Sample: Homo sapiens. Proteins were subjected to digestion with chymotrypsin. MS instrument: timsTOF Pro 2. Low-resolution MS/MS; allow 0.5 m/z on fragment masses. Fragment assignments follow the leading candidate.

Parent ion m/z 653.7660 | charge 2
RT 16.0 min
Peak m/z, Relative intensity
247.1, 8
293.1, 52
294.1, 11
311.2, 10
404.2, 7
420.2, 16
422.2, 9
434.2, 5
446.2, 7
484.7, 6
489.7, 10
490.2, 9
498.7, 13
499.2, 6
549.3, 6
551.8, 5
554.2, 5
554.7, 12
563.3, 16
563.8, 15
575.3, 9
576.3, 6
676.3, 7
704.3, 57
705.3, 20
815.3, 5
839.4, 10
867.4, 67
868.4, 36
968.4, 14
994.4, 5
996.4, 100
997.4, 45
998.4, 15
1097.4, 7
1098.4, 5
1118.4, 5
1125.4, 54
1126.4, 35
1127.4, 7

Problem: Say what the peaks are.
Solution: y2 +EY = 311.2; y8 = 1118.4; b4 = 446.2; b5 +E = 575.3; b6 +E = 704.3; b7 +Y = 867.4; b7(2+) = 434.2; b8 +E = 996.4; b8(2+) = 498.7; b9 +E = 1125.4; b9(2+) = 563.3; y2-18 = 293.1; y3-18 = 422.2; b8-18(2+) = 489.7; a6 = 676.3; a7 = 839.4; a8 = 968.4; a9 = 1097.4; b6+i = 705.3; b7+i = 868.4; b8+i = 997.4; b9+i = 1126.4

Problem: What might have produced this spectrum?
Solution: GMTREEYEEY
Confidence: 99%

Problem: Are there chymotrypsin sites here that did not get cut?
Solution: 1 missed, following Y7.

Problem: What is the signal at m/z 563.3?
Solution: The peak at m/z 563.3 is assigned to b9(2+), which represents the first 9 residues (GMTREEYEE), charge 2+.

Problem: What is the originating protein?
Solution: Complexin-4 (CPLX4, Q7Z7G2), residues 39 to 48.